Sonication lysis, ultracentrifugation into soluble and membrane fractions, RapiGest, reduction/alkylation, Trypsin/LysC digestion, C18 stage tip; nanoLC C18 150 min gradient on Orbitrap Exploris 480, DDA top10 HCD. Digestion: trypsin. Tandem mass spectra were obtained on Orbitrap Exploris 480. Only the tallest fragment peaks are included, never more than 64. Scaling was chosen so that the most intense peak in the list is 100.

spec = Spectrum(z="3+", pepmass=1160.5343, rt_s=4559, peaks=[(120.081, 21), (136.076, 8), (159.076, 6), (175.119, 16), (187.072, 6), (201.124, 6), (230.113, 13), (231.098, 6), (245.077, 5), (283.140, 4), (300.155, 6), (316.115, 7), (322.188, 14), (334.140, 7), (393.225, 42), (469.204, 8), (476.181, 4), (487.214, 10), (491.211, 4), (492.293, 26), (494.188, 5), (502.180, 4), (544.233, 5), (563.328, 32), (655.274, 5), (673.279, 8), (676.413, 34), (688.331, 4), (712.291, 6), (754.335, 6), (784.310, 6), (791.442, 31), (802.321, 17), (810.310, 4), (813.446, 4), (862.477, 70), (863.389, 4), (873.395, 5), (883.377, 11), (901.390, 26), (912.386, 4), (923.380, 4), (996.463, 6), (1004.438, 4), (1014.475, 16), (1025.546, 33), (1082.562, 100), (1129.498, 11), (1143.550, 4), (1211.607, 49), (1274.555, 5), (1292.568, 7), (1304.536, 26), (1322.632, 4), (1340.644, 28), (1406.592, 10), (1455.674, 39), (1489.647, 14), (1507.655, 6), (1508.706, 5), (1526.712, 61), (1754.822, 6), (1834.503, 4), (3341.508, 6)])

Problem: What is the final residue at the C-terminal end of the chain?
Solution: Residue: arginine (R).

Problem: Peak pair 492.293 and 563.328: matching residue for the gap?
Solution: A residue mass of 71.037, that of alanine (A), matches the observed gap of 71.035.

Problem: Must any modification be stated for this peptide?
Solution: Nope.

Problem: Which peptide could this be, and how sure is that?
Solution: SAAAGEGEEVIDYNTFADIADEEGYADIAVAFR
Certainty: 99%
Other contenders: -

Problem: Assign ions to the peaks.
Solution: 1082.562 y10 | 862.477 y8 | 1526.712 y14 | 1211.607 y11 | 393.225 y3 | 1455.674 y13 | 676.413 y6 | 1025.546 y9 | 563.328 y5 | 791.442 y7 | 1340.644 y12 | 901.390 b10 | 492.293 y4 | 120.081 immonium F | 802.321 b9 | 175.119 y1 | 1014.475 b11 | 1489.647 b15-H2O | 322.188 y2 | 230.113 b3 | 883.377 b10-H2O | 1129.498 b12 | 487.214 b6 | 136.076 immonium Y | 673.279 b8 | 469.204 b6-H2O | 316.115 int(EGE) | 334.140 int(FAD) | 1292.568 b13 | 996.463 b11-H2O | 1754.822 y16 | 300.155 int(ADI) | 187.072 int(GE) | 784.310 b9-H2O | 1507.655 b15 | 159.076 b2 | 1508.706 y14-H2O | 245.077 int(DE) | 655.274 b8-H2O | 873.395 a10 | 494.188 int(DYNT) | 1274.555 b13-H2O | 544.233 b7 | 1322.632 y12-H2O | 283.140 b4-H2O

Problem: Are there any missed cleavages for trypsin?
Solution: Zero missed sites.

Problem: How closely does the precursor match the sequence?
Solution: The error is +3.5 ppm relative to the theoretical m/z of 1160.5302.

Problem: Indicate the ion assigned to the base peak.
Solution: m/z 1082.562, ion y10, the last 10 residues (GYADIAVAFR), charge 1+.

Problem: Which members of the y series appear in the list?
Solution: y1, y2, y3, y4, y5, y6, y7, y8, y9, y10, y11, y12, y13, y14 and y16.